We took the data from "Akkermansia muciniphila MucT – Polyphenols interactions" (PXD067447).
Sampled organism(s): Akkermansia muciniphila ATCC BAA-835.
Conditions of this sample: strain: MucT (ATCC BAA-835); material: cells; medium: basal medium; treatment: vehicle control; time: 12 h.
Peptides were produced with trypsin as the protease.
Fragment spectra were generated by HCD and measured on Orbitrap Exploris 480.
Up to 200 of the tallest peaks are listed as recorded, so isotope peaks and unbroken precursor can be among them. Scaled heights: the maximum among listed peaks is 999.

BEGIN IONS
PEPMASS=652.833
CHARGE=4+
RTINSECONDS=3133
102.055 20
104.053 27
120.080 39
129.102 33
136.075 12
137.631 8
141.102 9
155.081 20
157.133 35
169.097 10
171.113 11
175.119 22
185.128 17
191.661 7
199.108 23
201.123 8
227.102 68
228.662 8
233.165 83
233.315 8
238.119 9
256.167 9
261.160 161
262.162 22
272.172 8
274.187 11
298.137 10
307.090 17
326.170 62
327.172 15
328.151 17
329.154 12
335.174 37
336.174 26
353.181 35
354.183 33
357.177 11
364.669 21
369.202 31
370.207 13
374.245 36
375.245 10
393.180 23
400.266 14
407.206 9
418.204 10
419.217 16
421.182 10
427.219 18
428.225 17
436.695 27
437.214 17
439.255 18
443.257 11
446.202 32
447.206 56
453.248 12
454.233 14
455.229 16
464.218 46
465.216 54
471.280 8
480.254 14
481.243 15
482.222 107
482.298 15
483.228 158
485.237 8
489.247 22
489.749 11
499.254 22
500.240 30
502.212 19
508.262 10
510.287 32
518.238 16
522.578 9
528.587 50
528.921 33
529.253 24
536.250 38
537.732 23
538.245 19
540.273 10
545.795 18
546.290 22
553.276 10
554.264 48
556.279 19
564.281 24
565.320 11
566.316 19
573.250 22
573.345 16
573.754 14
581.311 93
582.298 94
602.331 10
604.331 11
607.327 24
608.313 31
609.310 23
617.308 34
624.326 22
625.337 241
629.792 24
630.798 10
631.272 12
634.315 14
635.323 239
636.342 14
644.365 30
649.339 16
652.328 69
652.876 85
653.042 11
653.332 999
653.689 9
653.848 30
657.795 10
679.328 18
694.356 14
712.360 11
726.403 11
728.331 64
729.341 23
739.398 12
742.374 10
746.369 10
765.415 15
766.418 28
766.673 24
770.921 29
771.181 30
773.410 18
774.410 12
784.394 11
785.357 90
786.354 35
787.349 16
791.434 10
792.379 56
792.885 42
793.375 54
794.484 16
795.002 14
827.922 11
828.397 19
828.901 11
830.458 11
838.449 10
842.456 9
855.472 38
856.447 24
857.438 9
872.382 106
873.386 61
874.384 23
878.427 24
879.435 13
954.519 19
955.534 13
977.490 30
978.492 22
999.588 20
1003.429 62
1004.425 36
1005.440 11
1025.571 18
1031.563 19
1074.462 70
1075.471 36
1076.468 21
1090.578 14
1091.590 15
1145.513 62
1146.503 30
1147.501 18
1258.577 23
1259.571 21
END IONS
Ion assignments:
175.119	y1
369.202	y3
500.240	y4
631.272	y5
728.331	y6
364.669	y6++
785.357	y7
393.180	y7++
872.382	y8
436.695	y8++
1003.429	y9
502.212	y9++
1074.462	y10
537.732	y10++
1145.513	y11
573.250	y11++
1258.577	y12
629.792	y12++
679.328	y13++
792.379	y15++
528.587	y15+++
261.160	b2
374.245	b3
726.403	b7
855.472	b8
954.519	b9
1025.571	b10
233.165	a2
256.167	internal-LAA
298.137	internal-APE
326.170	internal-PEV
328.151	internal-PTE
353.181	internal-PGPT
427.219	internal-PTEV
439.255	internal-PEVL
482.222	internal-PGPTE
102.055	immonium E
104.053	immonium M
120.080	immonium F
262.162	b2 13C
327.172	internal-PEV 13C
370.207	y3 13C
375.245	b3 13C
528.921	y15+++ 13C
529.253	y15+++ 13C2
573.754	y11++ 13C
729.341	y6 13C
786.354	y7 13C
792.885	y15++ 13C
873.386	y8 13C
874.384	y8 13C2
1004.425	y9 13C
1075.471	y10 13C
1076.468	y10 13C2
1259.571	y12 13C
Ranked matches:
1. LFIPGPTEVAPEVLAAMSGPMMGHR: secure, 99%
Modified residues: none
Calculated monoisotopic mass: 2607.3012 Da
Explained intensity: 33%
Source protein: Alanine--glyoxylate transaminase (Amuc_0703, B2UQ05)
Organism: Akkermansia muciniphila
Observed mass: 2607.303 Da
Order not fixed by the main ion series: L1-F2, P4-T7, P11-E12, G23-H24